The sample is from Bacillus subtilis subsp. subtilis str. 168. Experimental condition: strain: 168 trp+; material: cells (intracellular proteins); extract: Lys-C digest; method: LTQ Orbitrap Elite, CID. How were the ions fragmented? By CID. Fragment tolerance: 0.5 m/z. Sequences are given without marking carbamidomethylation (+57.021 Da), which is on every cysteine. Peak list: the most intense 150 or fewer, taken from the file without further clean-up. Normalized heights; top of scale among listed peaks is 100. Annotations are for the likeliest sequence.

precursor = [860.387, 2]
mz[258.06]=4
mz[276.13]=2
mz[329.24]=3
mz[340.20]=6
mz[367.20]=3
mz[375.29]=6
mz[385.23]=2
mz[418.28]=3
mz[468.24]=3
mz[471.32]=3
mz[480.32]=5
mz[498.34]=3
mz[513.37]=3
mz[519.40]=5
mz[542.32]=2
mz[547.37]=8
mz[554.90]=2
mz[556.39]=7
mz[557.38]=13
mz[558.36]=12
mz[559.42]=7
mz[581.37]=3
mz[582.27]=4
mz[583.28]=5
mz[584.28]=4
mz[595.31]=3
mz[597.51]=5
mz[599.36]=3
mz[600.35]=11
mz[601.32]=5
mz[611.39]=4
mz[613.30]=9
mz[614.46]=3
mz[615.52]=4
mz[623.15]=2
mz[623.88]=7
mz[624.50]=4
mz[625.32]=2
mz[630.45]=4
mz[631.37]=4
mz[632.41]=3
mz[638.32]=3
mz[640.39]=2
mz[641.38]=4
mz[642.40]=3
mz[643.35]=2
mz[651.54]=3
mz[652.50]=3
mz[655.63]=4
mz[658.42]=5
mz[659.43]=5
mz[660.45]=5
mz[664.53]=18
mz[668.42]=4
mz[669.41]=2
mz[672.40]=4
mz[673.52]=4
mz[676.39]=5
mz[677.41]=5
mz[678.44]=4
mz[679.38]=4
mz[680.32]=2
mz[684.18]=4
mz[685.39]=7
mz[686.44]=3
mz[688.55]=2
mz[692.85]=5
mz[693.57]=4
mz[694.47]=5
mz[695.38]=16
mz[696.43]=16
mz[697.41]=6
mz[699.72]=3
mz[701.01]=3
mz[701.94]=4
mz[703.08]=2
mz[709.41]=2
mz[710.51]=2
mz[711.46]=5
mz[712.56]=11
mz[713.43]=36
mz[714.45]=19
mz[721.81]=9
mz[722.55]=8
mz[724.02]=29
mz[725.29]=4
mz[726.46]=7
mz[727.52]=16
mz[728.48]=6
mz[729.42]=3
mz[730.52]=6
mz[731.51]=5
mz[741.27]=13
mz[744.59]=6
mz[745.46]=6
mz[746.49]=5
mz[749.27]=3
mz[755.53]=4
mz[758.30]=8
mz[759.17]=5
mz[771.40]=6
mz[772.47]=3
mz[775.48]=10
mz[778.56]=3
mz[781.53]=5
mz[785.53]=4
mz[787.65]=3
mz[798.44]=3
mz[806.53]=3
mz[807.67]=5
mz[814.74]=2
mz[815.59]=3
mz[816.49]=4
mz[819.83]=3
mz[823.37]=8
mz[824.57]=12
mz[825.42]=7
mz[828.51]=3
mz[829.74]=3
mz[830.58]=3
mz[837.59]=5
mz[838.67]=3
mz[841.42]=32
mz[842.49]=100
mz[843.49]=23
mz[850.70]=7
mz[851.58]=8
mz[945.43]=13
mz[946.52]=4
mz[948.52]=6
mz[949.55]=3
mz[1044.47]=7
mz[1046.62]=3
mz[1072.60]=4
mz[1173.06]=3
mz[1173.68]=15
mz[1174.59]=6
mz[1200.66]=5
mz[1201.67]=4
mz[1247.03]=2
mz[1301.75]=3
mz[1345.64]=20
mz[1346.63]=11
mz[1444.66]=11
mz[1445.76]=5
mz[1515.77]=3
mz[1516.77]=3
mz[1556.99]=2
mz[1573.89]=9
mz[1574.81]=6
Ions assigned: y3+ 375.29 | y5+ 547.37 | y6+ 676.39 | y7+ 775.48 | y9+ 1046.62 | y13++ 724.02 | b9+ 945.43 | b10+ 1044.47 | b11+ 1173.68 | b13+ 1345.64 | b14+ 1444.66 | b15+ 1573.89 | y6-H2O+ 658.42 | b13-H2O++ 664.53 | b9+ iso1 946.52 | b11+ iso1 1174.59 | b13+ iso1 1346.63 | b14+ iso1 1445.76 | b15+ iso1 1574.81
Best candidate: GTDAEAERDVEGDVEK
Probability correct: 99%
Formula: C68H110N20O32; Calculated monoisotopic mass: 1718.7595 Da; Matched intensity: 19%; Bond coverage: 8 of 15; Protein: Electron transfer flavoprotein subunit beta (etfB, P94550); Location: 150-165; Precursor neutral mass: 1718.759 Da; Stretches of unproven order: G1-D3, A4-E7, R8-D9, G12-D13